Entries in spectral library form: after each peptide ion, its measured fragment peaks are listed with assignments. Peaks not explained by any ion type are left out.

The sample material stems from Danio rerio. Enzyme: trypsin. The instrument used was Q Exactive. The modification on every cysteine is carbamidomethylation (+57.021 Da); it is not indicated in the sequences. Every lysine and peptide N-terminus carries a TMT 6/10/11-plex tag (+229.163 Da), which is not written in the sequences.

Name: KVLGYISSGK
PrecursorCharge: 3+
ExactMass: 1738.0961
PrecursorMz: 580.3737
peakList:
- [230.170, 100, "intact tag"]
- [607.361, 42, "y_4"]
- [428.806, 31, "b_4(2+)"]
- [376.276, 30, "y_1"]
- [136.076, 23, "immonium Y"]
- [400.295, 23, "b_3(2+)"]
- [720.444, 17, "y_5"]
- [433.298, 15, "y_2"]
- [856.610, 9, "b_4"]
- [510.338, 9, "b_5(2+)"]
- [358.266, 8, "y_1-H2O"]
- [520.331, 7, "y_3"]
- [294.218, 7, "b_1(2+)"]
- [343.752, 6, "b_2(2+)"]
How sure: 90%

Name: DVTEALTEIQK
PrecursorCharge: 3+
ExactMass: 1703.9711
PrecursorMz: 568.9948
peakList:
- [674.356, 100, "b_4"]
- [745.393, 75, "b_5"]
- [504.335, 48, "y_2"]
- [376.276, 41, "y_1"]
- [230.170, 40, "intact tag"]
- [487.309, 21, "y_2-NH3"]
- [345.197, 19, "b_1"]
- [545.314, 19, "b_3"]
- [102.055, 17, "immonium E"]
- [617.419, 16, "y_3"]
- [858.477, 16, "b_6"]
- [444.267, 15, "b_2"]
- [646.361, 8, "a_4"]
- [941.510, 7, "b_7-H2O"]
- [527.306, 7, "b_3-H2O"]
- [847.508, 6, "y_5"]
- [717.396, 5, "a_5"]
- [656.347, 5, "b_4-H2O"]
- [203.103, 5, "TE-CO internal"]
- [231.097, 4, "TE internal"]
How sure: 99%